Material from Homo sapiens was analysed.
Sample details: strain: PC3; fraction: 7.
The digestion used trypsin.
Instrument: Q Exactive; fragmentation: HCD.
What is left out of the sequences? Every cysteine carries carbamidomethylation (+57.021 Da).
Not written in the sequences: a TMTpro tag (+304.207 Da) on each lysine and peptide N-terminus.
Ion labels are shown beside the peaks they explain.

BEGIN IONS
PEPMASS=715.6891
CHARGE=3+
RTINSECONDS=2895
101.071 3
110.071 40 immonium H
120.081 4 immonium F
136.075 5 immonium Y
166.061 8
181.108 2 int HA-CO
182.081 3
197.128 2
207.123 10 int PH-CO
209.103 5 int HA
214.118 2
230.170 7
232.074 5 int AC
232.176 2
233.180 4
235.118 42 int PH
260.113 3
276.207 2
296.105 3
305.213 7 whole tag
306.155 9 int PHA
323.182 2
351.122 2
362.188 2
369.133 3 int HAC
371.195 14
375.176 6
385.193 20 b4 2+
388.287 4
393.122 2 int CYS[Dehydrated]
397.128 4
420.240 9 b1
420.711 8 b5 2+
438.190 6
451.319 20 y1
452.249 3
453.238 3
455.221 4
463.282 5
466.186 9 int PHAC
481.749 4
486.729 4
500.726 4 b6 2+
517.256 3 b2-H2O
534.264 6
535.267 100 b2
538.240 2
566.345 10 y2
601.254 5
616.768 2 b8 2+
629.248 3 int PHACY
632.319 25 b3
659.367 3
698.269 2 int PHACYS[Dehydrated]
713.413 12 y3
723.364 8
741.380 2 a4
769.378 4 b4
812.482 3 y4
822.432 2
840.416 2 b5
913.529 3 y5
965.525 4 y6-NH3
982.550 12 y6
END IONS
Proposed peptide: DDPHACYS[Dehydrated]TVFDK (90%)
PTMs: dehydration on S8 | Molecular formula: C83[13C]14H143N19[15N]4O29S | Theoretical neutral mass: 2144.0494 Da | Precursor error: -1.8 ppm | Bonds covered: 12 of 12 | From protein: Albumin (ALB, P02769) | Protein positions: 387-399 | Stretches of unproven order: none